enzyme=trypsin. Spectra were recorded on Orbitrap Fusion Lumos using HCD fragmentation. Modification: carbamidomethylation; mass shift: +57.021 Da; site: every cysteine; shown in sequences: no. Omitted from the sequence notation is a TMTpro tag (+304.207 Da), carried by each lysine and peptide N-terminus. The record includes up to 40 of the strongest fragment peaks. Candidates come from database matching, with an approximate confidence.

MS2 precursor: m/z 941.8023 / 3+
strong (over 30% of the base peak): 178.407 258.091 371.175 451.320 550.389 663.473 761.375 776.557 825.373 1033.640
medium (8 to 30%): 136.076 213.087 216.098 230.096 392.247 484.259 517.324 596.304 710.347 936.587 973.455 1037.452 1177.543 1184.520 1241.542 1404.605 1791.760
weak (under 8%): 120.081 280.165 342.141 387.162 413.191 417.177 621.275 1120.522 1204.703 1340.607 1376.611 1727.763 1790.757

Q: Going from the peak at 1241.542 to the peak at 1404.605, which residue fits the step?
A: Observed difference: 163.063. Matching residue: tyrosine (Y). Residue mass: 163.063.

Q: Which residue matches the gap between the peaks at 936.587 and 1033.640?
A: The difference is 97.053, which corresponds to proline (P), residue mass 97.053.

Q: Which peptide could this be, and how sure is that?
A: SGM(+15.99)NDPDFGYSQGNPCILVK [very high, 99%]

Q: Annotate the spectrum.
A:
Imm-F	120.08
Imm-Y	136.08
internal DP	213.09
internal SQ	216.10
internal PC-CO	230.10
internal PC	258.09
internal PCI	371.18
internal SQGN	387.16
b1+	392.25
internal PDFG	417.18
y1+	451.32
internal PCIL	484.26
y6++	517.32
y2+	550.39
b3+	596.30
y3+	663.47
b4+	710.35
b5-CH4SO+	761.38
y4+	776.56
b5+	825.37
y5+	936.59
b7-CH4SO+	973.46
y6+	1033.64
b7+	1037.45
b8-CH4SO+	1120.52
b9-CH4SO+	1177.54
b8+	1184.52
y8+	1204.70
b9+	1241.54
b10-CH4SO+	1340.61
a10+	1376.61
b10+	1404.61
b14+	1790.76
b14+ isotope	1791.76

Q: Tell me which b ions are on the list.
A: b1, b3, b4, b5, b7, b8, b9, b10 and b14.

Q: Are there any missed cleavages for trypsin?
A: No, none.

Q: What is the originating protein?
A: Sodium/potassium-transporting ATPase subunit beta-3 (ATP1B3, P54709), residues 155 to 174.

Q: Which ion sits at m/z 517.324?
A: m/z 517.324 is y6++: the last 6 residues (PCILVK), charge 2+.